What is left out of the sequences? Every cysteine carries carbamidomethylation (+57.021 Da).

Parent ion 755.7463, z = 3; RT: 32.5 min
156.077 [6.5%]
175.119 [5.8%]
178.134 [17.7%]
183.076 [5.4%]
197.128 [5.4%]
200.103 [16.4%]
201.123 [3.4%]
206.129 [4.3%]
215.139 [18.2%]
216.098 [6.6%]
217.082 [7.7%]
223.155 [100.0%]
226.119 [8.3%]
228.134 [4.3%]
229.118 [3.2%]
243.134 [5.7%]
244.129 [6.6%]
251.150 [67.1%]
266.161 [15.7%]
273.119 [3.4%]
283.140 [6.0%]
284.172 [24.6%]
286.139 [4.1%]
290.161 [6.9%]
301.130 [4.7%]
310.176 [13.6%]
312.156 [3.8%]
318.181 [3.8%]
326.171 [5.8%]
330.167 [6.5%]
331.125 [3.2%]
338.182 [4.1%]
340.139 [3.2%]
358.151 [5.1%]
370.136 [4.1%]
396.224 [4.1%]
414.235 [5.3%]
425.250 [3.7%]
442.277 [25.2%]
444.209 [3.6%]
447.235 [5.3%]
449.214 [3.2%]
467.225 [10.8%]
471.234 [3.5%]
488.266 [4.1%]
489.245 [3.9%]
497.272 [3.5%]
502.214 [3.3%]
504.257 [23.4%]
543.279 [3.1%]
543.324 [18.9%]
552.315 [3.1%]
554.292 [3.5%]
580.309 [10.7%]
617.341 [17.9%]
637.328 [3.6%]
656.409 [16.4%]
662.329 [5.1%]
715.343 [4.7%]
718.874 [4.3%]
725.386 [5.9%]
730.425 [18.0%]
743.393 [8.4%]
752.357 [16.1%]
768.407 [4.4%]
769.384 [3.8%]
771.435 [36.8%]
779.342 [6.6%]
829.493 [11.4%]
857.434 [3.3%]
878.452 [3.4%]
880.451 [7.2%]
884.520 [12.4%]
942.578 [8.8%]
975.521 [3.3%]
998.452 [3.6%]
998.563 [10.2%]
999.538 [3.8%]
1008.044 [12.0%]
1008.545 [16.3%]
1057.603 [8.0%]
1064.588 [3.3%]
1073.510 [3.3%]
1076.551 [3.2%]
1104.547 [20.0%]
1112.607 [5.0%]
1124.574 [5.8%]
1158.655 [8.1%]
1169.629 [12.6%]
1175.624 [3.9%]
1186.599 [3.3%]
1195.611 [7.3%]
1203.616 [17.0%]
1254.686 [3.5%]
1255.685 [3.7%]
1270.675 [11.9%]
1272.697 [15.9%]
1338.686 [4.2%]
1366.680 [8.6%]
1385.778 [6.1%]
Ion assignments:
284.172	y_2
447.235	y_3
504.257	y_4
617.341	y_5
730.425	y_6
829.493	y_7
942.578	y_8
1057.603	y_9
1158.655	y_10
1272.697	y_11
1385.778	y_12
1008.044	y_18++
1064.588	y_19++
251.150	b_2
338.182	b_3
467.225	b_4
580.309	b_5
637.328	b_6
752.357	b_7
880.451	b_8
497.272	b_9++
554.292	b_10++
662.329	b_12++
718.874	b_13++
768.407	b_14++
266.161	y_2-H2O
1254.686	y_11-H2O
999.538	y_18-NH3++
449.214	b_4-H2O
975.521	b_9-H2O
488.266	b_9-H2O++
223.155	a_2
552.315	a_5
201.123	internal IS
215.139	internal EI-CO
216.098	internal NT
217.082	internal SE
228.134	internal IN
229.118	internal DL
243.134	internal EI
244.129	internal DK
286.139	internal IGD
301.130	internal YH
312.156	internal ISE-H2O
330.167	internal ISE
331.125	internal NTD
358.151	internal GYH
414.235	internal IGDK
444.209	internal INTD
471.234	internal IGYH
1008.545	y_18++ iso1
1255.685	y_11-H2O iso1
Sequence: HISEIGDKINTDLVIIGYHK (secure, 99%)
PTMs: none
Monoisotopic mass: 2264.2165 Da
Mass error: +0.3 ppm
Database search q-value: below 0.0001
Protein match: Universal stress protein (VSAL_I2982, B6EGV0)
Organism: Aliivibrio salmonicida
Measured neutral mass: 2264.217 Da
Residues whose order the peaks leave open: H19-K20

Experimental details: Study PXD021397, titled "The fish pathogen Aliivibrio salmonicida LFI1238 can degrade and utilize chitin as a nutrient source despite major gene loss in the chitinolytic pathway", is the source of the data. Taxonomy: Aliivibrio salmonicida LFI1238. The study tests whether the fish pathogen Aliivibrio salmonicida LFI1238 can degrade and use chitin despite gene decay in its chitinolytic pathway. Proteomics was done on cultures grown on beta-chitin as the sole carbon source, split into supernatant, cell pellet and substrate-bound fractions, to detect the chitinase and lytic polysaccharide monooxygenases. Conditions of this sample: strain: LFI1238; medium: minimal medium with 1% beta-chitin as sole carbon source; time: mid-exponential phase. Protease for the digest: trypsin. The measurements used Q Exactive as the mass spectrometer and HCD for fragmentation.